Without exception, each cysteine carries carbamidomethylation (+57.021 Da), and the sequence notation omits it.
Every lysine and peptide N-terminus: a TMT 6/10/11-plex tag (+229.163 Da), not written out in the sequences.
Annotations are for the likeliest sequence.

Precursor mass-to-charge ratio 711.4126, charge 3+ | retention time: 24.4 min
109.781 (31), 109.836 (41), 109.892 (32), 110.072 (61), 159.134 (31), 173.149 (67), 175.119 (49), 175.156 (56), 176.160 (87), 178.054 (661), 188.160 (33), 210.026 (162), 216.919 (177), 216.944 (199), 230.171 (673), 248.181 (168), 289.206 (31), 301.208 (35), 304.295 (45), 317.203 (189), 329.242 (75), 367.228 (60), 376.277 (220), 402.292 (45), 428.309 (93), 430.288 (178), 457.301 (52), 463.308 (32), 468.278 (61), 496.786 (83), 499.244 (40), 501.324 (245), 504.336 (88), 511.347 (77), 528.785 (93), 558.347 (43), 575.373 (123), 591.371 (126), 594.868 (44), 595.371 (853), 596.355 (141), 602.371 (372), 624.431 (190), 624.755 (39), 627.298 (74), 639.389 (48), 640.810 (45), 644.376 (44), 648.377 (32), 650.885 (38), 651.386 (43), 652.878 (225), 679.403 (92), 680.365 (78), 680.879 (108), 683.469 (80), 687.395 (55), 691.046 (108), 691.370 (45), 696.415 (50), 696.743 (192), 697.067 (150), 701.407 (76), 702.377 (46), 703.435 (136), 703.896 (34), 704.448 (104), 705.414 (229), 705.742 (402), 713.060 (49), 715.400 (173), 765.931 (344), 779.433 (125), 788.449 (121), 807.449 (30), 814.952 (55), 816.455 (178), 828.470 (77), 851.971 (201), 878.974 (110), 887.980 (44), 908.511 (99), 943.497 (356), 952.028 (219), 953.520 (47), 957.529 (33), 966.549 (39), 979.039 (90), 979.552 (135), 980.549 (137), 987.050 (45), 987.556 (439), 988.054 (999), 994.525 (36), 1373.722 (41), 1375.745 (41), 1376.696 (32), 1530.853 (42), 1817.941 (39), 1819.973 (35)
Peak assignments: [(376.28, "y1 +K"), (504.34, "y2 +Q"), (575.37, "y3 +A"), (703.44, "y4 +Q"), (595.37, "y6^2 +KE"), (652.88, "y7^2 +D"), (1530.85, "y9 +PE"), (765.93, "y9^2"), (816.46, "y10^2 +T"), (851.97, "y11^2 +A"), (908.51, "y12^2 +L"), (317.20, "b1 +S"), (430.29, "b2 +L"), (501.32, "b3 +A"), (602.37, "b4 +T"), (828.47, "b6 +PE"), (943.50, "b7 +D"), (650.89, "b8^2 +K"), (715.40, "b9^2 +E"), (779.43, "b10^2 +Q"), (814.95, "b11^2 +A"), (878.97, "b12^2 +Q"), (558.35, "y3-NH3"), (644.38, "y7-NH3^2"), (807.45, "y10-H2O^2"), (289.21, "a1"), (402.29, "a2"), (705.41, "precursor-H2O^3"), (705.74, "precursor-NH3^3"), (230.17, "whole tag"), (651.39, "b8^2+i")]
Best hit: SLATPEDKEQAQK (prob. 0.99)
Chemical formula: C84[13C]12H161N20[15N]3O30
Error: +3.1 ppm
Backbone bonds with an ion: 11 of 12
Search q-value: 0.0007
Neutral mass: 2131.216 Da
Cleavage: one end was not made by the enzyme
Order not shown by the fragments: P5-E6

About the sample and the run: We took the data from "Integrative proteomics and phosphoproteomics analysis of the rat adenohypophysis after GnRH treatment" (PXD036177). The sample comes from Rattus norvegicus. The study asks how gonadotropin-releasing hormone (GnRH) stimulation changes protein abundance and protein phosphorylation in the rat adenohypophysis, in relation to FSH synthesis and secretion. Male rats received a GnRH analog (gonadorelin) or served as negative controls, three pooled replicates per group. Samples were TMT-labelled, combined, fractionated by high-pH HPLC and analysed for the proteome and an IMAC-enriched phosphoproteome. Experimental condition: material: adenohypophysis; multiplexed conditions: negative control and GnRH (gonadorelin) treated. Cleavage enzyme: trypsin. For these measurements the instrument was Q Exactive HF and fragmentation was done by HCD.